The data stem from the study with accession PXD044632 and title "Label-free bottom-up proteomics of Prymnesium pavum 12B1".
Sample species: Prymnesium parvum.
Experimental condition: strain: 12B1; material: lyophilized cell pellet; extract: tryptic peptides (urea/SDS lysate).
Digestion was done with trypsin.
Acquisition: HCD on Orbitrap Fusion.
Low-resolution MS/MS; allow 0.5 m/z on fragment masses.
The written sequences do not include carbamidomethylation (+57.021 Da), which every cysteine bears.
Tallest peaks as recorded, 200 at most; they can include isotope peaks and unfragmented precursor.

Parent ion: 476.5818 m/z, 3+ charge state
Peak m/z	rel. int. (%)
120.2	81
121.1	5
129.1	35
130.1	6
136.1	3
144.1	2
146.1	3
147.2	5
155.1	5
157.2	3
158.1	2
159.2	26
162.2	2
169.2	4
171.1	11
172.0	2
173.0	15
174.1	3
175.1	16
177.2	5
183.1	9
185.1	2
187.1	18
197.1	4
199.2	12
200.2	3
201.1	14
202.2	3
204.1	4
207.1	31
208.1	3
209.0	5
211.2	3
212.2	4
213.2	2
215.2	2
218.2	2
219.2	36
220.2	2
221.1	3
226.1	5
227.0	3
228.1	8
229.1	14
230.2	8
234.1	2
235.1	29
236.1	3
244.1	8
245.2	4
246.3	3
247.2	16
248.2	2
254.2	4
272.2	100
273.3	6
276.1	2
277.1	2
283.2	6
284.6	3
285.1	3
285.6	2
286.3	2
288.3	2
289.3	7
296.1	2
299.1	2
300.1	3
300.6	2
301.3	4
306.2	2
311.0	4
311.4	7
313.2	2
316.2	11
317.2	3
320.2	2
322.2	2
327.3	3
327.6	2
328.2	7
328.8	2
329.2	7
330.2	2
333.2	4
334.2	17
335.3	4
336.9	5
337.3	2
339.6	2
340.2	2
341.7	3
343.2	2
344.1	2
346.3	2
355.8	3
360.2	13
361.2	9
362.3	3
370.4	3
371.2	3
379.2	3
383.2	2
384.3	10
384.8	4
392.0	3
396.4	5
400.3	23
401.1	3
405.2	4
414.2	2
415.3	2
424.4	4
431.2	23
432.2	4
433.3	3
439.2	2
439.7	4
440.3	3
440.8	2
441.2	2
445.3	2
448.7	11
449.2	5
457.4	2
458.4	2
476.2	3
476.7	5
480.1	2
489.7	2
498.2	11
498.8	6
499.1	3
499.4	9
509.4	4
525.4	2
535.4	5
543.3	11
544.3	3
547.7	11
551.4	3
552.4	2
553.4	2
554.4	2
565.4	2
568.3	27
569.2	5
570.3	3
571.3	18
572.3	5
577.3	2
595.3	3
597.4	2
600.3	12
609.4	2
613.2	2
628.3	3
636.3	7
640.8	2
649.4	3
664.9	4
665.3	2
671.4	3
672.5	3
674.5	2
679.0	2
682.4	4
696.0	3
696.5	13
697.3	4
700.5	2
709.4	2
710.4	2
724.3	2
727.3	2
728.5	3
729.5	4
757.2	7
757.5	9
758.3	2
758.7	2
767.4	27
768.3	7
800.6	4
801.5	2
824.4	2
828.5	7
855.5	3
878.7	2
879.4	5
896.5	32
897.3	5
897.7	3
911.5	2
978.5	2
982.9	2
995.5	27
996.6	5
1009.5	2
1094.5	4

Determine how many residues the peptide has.
It contains 13 residues.

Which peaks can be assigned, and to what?
120.2 imm. F
159.2 a2
175.1 y1
187.1 b2
272.2 y2-NH3
289.3 y2
316.2 b3-H2O
334.2 b3
360.2 y3
384.3 y7^2
431.2 y4
432.2 y4 iso1
448.7 y8^2
498.2 y9^2
547.7 y10^2
568.3 y5
569.2 y5 iso1
696.5 y6
697.3 y6 iso1
767.4 y7
768.3 y7 iso1
896.5 y8
897.3 y8 iso1
995.5 y9
996.6 y9 iso1

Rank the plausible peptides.
VSFVVEAQHAANR
Reliability: 99%

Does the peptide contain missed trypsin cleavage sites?
There are none.